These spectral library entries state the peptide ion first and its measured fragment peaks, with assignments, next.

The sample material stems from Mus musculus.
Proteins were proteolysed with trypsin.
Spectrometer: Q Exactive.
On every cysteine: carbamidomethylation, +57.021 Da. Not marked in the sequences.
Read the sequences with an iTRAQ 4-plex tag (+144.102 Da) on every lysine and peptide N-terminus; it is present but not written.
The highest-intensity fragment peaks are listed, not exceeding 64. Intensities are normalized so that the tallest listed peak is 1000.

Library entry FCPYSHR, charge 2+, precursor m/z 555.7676
110.071 | 251 [immonium H]
112.087 | 36 [immonium R-NH3]
132.070 | 46
136.076 | 49 [immonium Y]
145.108 | 386 [intact tag]
157.109 | 36 [y(1)-H2O]
158.092 | 129 [y(1)-NH3]
175.119 | 742 [y(1)]
197.104 | 44 [int. SH-CO]
225.098 | 144 [int. SH]
233.128 | 46 [int. PY-CO]
252.146 | 129
261.123 | 37 [int. PY]
264.183 | 124 [a(1)]
278.125 | 40
291.215 | 201
292.178 | 221 [b(1)]
295.151 | 168 [y(2)-NH3]
308.106 | 72
312.178 | 103 [y(2)]
339.178 | 64
348.155 | 49 [int. PYS]
361.200 | 34
364.173 | 37
382.183 | 139 [y(3)-NH3]
388.267 | 42
392.262 | 127
399.210 | 77 [y(3)]
421.154 | 76 [int. CPY]
424.214 | 158 [a(2)]
452.209 | 235 [b(2)]
457.220 | 49
485.215 | 54 [int. PYSH]
502.242 | 62
503.294 | 37
506.332 | 49
508.186 | 37 [int. CPYS]
521.305 | 63
525.752 | 41
546.820 | 83
562.274 | 77 [y(4)]
599.293 | 98
634.390 | 49
641.316 | 33 [y(5)-H2O]
642.300 | 222 [y(5)-NH3]
659.326 | 711 [y(5)]
684.331 | 60 [a(4)]
712.325 | 78 [b(4)]
781.347 | 102 [b(5)-H2O]
792.458 | 50
799.357 | 41 [b(5)]
801.346 | 49 [y(6)-H2O]
802.334 | 99 [y(6)-NH3]
819.358 | 588 [y(6)]
819.444 | 34
837.458 | 72
867.400 | 45
879.494 | 65
948.419 | 45
948.528 | 36
949.401 | 103
965.563 | 119
966.424 | 1000
966.549 | 33
Probability correct: 0.99

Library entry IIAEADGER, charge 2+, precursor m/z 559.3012
101.071 | 35
110.071 | 104
112.087 | 43 [immonium R-NH3]
136.076 | 77
143.118 | 47
145.108 | 668 [intact tag]
157.108 | 32 [y(1)-H2O]
158.092 | 130 [y(1)-NH3]
163.117 | 217
163.124 | 66
171.113 | 43
175.119 | 571 [y(1)]
187.071 | 50 [int. AD]
201.087 | 50 [int. AE]
216.145 | 38
228.182 | 52
230.114 | 40
230.198 | 194 [a(1)]
244.177 | 44
246.156 | 40
258.193 | 333 [b(1)]
269.124 | 32
272.171 | 34
291.215 | 351
303.177 | 51
314.171 | 33 [int. IAE]
326.145 | 100
344.156 | 57 [y(3)-NH3]
361.183 | 1000 [y(3)]
362.253 | 104
370.223 | 34
371.278 | 124 [b(2)]
388.197 | 41
388.231 | 32
390.283 | 32
402.247 | 35
404.298 | 46
433.289 | 94
442.314 | 105 [b(3)]
444.258 | 44
459.184 | 50 [y(4)-NH3]
459.268 | 39
460.232 | 37
476.211 | 53 [y(4)]
515.295 | 45
530.219 | 43 [y(5)-NH3]
544.322 | 57
547.247 | 232 [y(5)]
571.358 | 112 [b(4)]
628.307 | 36
642.394 | 40 [b(5)]
643.358 | 52
676.289 | 110 [y(6)]
728.451 | 71
729.455 | 81
747.327 | 491 [y(7)]
757.416 | 56 [b(6)]
857.483 | 51
860.411 | 771 [y(8)]
873.506 | 32
885.444 | 58
972.494 | 56
973.494 | 712
975.575 | 50
Probability correct: 0.99

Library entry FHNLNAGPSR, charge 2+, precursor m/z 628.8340
110.071 | 293 [immonium H]
112.087 | 35 [immonium R-NH3]
145.108 | 348 [intact tag]
158.092 | 65 [y(1)-NH3]
163.118 | 65
175.119 | 278 [y(1)]
207.088 | 39
228.134 | 58 [int. NL]
245.125 | 31 [y(2)-NH3]
252.109 | 166 [int. HN]
264.183 | 111 [a(1)]
272.172 | 34
285.134 | 97
291.215 | 49
292.178 | 200 [b(1)]
299.171 | 42 [int. LNA]
342.177 | 249 [y(3)-NH3]
347.182 | 53
356.193 | 32 [int. LNAG]
359.204 | 73 [y(3)]
365.193 | 43 [int. HNL]
385.707 | 46 [b(5) 2+]
399.176 | 49
399.199 | 142 [y(4)-NH3]
401.242 | 62 [a(2)]
416.225 | 171 [y(4)]
422.164 | 31
429.237 | 90 [b(2)]
470.235 | 72 [y(5)-NH3]
479.236 | 59 [int. HNLN]
483.249 | 74 [y(9) 2+]
487.262 | 178 [y(5)]
512.260 | 30
515.286 | 41 [a(3)]
543.280 | 154 [b(3)]
550.274 | 57
567.251 | 34
584.279 | 116 [y(6)-NH3]
590.268 | 32
601.306 | 266 [y(6)]
607.295 | 44
620.322 | 51 [prec-NH3 2+]
626.304 | 31
656.364 | 65 [b(4)]
697.344 | 59
714.390 | 347 [y(7)]
770.408 | 76 [b(5)]
794.380 | 38
810.426 | 30 [y(8)-H2O]
811.406 | 135 [y(8)-NH3]
828.432 | 659 [y(8)]
839.401 | 43
841.445 | 40 [b(6)]
859.478 | 34
898.466 | 40 [b(7)]
948.466 | 100 [y(9)-NH3]
965.491 | 722 [y(9)]
974.507 | 38
1094.548 | 48
1095.536 | 110
1111.562 | 85
1112.559 | 1000
1123.540 | 65
1124.532 | 71
Probability correct: 0.99

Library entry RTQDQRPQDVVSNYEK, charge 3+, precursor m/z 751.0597
110.071 | 103
136.076 | 174 [immonium Y]
145.108 | 390 [intact tag]
175.119 | 295
198.107 | 244
201.114 | 78
226.118 | 757 [int. PQ]
228.182 | 107
268.140 | 132
284.183 | 94
285.166 | 91 [int. QR]
291.215 | 875 [y(1)]
308.172 | 116
323.175 | 111 [b(4) 2+]
341.145 | 313 [int. PQD]
341.181 | 164
342.184 | 218
348.237 | 90
388.268 | 114
402.246 | 140 [y(2)-H2O]
409.222 | 191
410.224 | 230
420.258 | 219 [y(2)]
443.234 | 88
456.743 | 154 [b(6)-NH3 2+]
489.265 | 83
513.290 | 92 [b(3)-NH3]
530.317 | 91 [b(3)]
553.320 | 80
573.357 | 189
583.319 | 171 [y(3)]
599.332 | 110
605.310 | 121
607.339 | 130
617.326 | 96
625.305 | 204
626.811 | 377 [b(9)-NH3 2+]
627.321 | 97
628.318 | 326 [b(4)-NH3]
634.331 | 104
635.331 | 582 [b(9) 2+]
635.825 | 157
637.243 | 144
645.344 | 1000 [b(4)]
686.451 | 129
697.362 | 117 [y(4)]
732.390 | 132
773.403 | 89 [b(5)]
784.396 | 253 [y(5)]
790.428 | 101
795.405 | 94 [y(12)-NH3 2+]
803.919 | 206 [y(12) 2+]
883.467 | 113 [y(6)]
884.478 | 116 [y(6) M+1]
887.485 | 129
895.448 | 87
912.482 | 149 [b(6)-NH3]
934.510 | 86
981.486 | 91
982.533 | 133 [y(7)]
989.989 | 104
1054.033 | 116
1252.617 | 104 [b(9)-NH3]
1462.721 | 90
Probability correct: 0.99

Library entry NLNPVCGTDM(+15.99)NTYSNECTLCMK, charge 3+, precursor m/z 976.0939
133.043 | 89 [immonium C(cam)]
136.076 | 178 [immonium Y]
145.109 | 107 [intact tag]
169.133 | 44
171.076 | 55
175.119 | 73
198.087 | 37 [int. NT-H2O]
199.071 | 33
202.082 | 49 [int. SN]
202.130 | 32
216.098 | 85 [int. NT]
226.082 | 38 [int. NE-H2O]
228.182 | 33
237.123 | 38
244.092 | 32 [int. NE]
246.193 | 35
259.152 | 202 [b(1)]
262.085 | 43 [int. M(+15.99)N]
291.215 | 390 [y(1)]
292.170 | 44
301.095 | 39 [int. CGT-H2O]
319.106 | 66 [int. CGT]
331.124 | 66 [int. SNE]
344.241 | 71 [a(2)]
348.236 | 42
357.159 | 65 [int. PVC]
372.236 | 235 [b(2)]
374.253 | 75
416.123 | 33
422.256 | 269 [y(2)]
434.134 | 91 [int. CGTD]
435.235 | 205
441.258 | 44
456.277 | 60
458.284 | 125 [a(3)]
469.252 | 38 [b(3)-NH3]
486.279 | 1000 [b(3)]
491.277 | 84
534.282 | 112
582.286 | 334 [y(3)]
583.332 | 317 [b(4)]
598.281 | 48
602.328 | 68
603.330 | 97
612.244 | 33
630.254 | 73 [int. PVCGTD]
647.365 | 57
654.406 | 89 [a(5)]
665.378 | 33 [b(5)-NH3]
682.401 | 298 [b(5)]
695.372 | 108 [y(4)]
701.395 | 37
748.413 | 59
751.421 | 52
796.418 | 67 [y(5)]
814.436 | 38 [a(6)]
842.431 | 74 [b(6)]
865.440 | 50
956.448 | 80 [y(6)]
1085.497 | 36 [y(7)]
1115.525 | 93 [b(9)]
1238.559 | 34
1249.585 | 64
1286.562 | 53 [y(9)]
Probability correct: 0.99

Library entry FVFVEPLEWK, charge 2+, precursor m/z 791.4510
110.071 | 113
120.081 | 147 [immonium F]
132.069 | 37
136.076 | 94
145.108 | 477 [intact tag]
159.076 | 54
159.092 | 135 [immonium W]
175.119 | 81
183.149 | 125 [int. PL-CO]
185.092 | 40
211.144 | 123 [int. PL]
219.149 | 106 [int. VF-CO]
228.182 | 55
229.118 | 33 [int. VE]
230.113 | 65
243.133 | 44 [int. LE]
246.156 | 28
247.144 | 165 [int. VF]
258.194 | 31
261.112 | 103
264.183 | 192 [a(1)]
291.214 | 754 [y(1)]
292.177 | 732 [b(1)]
301.199 | 32
326.170 | 32 [int. VEP]
340.186 | 209 [int. EPL]
363.251 | 128 [a(2)]
376.186 | 32 [int. FVE]
391.246 | 576 [b(2)]
394.210 | 53
402.245 | 29
422.255 | 56
451.218 | 29
460.266 | 71 [y(2)-NH3]
469.228 | 27 [int. EPLE]
476.294 | 40
477.294 | 1000 [y(2)]
498.271 | 28
510.319 | 313 [a(3)]
517.275 | 39
526.266 | 39 [int. PLEW]
538.314 | 643 [b(3)]
550.260 | 38
588.326 | 203 [y(3)-H2O]
606.337 | 322 [y(3)]
608.334 | 51
609.389 | 54 [a(4)]
637.383 | 154 [b(4)]
672.371 | 27
719.422 | 108 [y(4)]
722.378 | 31
766.426 | 148 [b(5)]
798.462 | 54 [y(5)-H2O]
815.476 | 49
816.474 | 923 [y(5)]
892.454 | 44
927.505 | 176 [y(6)-H2O]
945.514 | 143 [y(6)]
1044.584 | 98 [y(7)]
1078.535 | 30
1191.651 | 106 [y(8)]
1239.566 | 28
1290.726 | 39 [y(9)]
1437.790 | 40
Probability correct: 0.99